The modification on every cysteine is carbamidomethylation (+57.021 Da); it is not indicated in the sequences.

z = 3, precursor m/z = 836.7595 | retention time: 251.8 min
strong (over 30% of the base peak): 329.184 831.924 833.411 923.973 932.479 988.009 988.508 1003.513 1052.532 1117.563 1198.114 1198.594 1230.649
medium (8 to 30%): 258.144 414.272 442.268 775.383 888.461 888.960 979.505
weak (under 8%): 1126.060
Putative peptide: IGSFEQALIAFFNRDHAELMAK - 0.90
Mods: none
Chemical formula: C114H174N30O32S
Theoretical neutral mass: 2507.2631 Da
Cleavages seen: 8 of 21
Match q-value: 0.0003
Source protein: ATP synthase subunit alpha (atpA, Q88BX2)
Position in protein: 465-486
Species: Pseudomonas putida
Explained peaks:
- 775.38: y13^2
- 831.92: y14^2
- 888.46: y15^2
- 988.01: y17^2
- 1052.53: y18^2
- 1126.06: y19^2
- 1198.11: y21^2
- 258.14: b3
- 923.97: b16^2
- 979.51: y17-17^2
- 1117.56: y19-17^2
- 888.96: y15^2 M+1
- 988.51: y17^2 M+1
Likely also present: LTNLLNAVADLSGGWK/2 at m/z 836.46, with b4 442.27, y8 833.41, y9 932.48, y10 1003.51, y12 1230.65

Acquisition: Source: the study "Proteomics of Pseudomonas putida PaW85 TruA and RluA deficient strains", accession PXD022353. The sample material stems from Pseudomonas putida KT2440. Conditions of this sample: strain: PaW85 (KT2440 isogenic); material: whole cells; genotype: truA deletion; medium: M9 glucose + casamino acids; time: mid-log phase. Proteins were proteolysed with trypsin. The mass spectrometer was LTQ Orbitrap XL.